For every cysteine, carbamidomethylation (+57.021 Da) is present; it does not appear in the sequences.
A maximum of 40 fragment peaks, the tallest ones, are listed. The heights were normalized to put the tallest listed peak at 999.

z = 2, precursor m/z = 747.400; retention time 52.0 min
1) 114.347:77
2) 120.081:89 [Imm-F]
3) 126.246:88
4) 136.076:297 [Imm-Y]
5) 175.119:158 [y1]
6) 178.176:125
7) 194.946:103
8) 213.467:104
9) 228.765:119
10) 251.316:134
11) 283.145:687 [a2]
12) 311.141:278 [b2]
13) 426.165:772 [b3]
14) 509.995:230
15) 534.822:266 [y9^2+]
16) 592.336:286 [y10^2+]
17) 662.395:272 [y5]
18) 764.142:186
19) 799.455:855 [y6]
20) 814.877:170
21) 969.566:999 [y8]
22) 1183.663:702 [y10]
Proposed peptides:
* YFDVGLHNFLIR [secure, 99%]
Mods: none | Chemical formula: C72H104N18O17 | Theoretical neutral mass: 1492.7827 Da | Source protein: Protein-cysteine N-palmitoyltransferase HHAT (HHAT, Q5VTY9) | Observed mass: 1492.785 Da

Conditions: The origin of the sample is Homo sapiens. Peptides were generated by digestion with trypsin. Ions fragmented via HCD.